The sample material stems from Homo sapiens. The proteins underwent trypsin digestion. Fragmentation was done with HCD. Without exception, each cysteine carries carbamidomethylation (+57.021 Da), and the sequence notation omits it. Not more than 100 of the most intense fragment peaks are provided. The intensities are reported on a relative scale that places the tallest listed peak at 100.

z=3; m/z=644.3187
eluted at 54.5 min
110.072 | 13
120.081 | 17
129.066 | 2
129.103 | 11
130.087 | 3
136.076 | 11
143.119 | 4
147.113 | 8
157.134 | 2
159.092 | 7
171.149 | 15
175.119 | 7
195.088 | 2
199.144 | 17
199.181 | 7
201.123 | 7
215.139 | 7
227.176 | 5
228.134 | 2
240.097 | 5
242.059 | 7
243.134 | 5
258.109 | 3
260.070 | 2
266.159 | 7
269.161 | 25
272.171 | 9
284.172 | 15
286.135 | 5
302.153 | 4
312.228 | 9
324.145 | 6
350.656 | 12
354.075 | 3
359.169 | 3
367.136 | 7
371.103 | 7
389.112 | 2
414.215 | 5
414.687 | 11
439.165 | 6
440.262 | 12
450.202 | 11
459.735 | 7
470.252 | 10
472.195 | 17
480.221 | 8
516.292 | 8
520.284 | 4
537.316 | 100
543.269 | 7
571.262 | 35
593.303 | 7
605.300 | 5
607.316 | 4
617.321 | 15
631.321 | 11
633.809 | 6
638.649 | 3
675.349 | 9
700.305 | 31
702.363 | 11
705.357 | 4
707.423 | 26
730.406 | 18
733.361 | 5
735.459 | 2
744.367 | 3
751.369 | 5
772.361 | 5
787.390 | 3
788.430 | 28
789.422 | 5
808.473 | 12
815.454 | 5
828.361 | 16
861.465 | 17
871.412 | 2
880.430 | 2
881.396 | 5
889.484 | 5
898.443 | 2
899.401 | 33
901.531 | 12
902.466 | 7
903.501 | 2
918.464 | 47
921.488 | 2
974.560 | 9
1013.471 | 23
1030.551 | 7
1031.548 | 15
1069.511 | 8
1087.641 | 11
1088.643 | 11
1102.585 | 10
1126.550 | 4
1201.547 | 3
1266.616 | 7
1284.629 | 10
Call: HGYNVEQALGMLFWHK selected as M+1
Chance of being right: 90%
Monoisotopic mass: 1928.9356 Da
Bonds covered: 13 of 15
Protein: REST corepressor 3 (RCOR3, Q9P2K3)
Observed mass: 1929.934 Da (M+1 peak)
Stretches of unproven order: H1-G2, Y3-N4
Matched peaks: {"y1": 147.113, "y2": 284.172, "y3": 470.252, "y4": 617.321, "y5": 730.406, "y7": 918.464, "y7^2": 459.735, "y8": 1031.548, "y9": 1102.585, "b2": 195.088, "b4": 472.195, "b5": 571.262, "b5^2": 286.135, "b6": 700.305, "b6^2": 350.656, "b7": 828.361, "b7^2": 414.687, "b8": 899.401, "b8^2": 450.202, "b10": 1069.511, "y1-18": 129.103, "y1-17": 130.087, "y2-18": 266.159, "y10-17^2": 607.316, "b8-18": 881.396, "a5": 543.269, "int LGM": 302.153, "imm. H": 110.072, "imm. F": 120.081, "imm. Y": 136.076, "imm. W": 159.092}